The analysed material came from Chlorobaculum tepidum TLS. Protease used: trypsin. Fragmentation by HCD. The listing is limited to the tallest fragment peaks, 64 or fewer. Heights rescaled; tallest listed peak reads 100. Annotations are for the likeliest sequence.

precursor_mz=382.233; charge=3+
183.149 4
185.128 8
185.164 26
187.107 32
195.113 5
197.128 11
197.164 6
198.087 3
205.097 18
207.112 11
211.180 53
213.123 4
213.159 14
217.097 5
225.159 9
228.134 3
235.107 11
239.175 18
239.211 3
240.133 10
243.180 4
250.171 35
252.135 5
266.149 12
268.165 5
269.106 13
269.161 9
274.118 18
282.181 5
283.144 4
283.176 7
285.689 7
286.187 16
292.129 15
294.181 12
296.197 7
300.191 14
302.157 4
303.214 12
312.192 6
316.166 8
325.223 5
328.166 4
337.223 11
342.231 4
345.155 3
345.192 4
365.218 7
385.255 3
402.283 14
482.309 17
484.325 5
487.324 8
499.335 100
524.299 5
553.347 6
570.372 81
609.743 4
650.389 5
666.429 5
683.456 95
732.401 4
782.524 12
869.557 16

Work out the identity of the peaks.
303.214,y2
402.283,y3
499.335,y4
250.171,y4^2
570.372,y5
285.689,y5^2
683.456,y6
342.231,y6^2
782.524,y7
869.557,y8
286.187,y2-NH3
385.255,y3-NH3
482.309,y4-NH3
553.347,y5-NH3
666.429,y6-NH3
345.155,b4-H2O
185.128,internal-LA
185.164,internal-VL-CO
187.107,internal-SV
197.128,internal-PV
205.097,internal-GF
207.112,internal-FS-CO
213.159,internal-VL
217.097,internal-FS-H2O
235.107,internal-FS
268.165,internal-APV
274.118,internal-GFS-H2O
282.181,internal-LAP
292.129,internal-GFS
300.191,internal-SVL
325.223,internal-PVK

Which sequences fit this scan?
{"AGFSVLAPVKR": "99%"}

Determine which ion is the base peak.
The m/z 499.335 peak is y4, meaning the last 4 residues (PVKR), charge 1+.

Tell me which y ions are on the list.
y2, y3, y4, y5, y6, y7 and y8.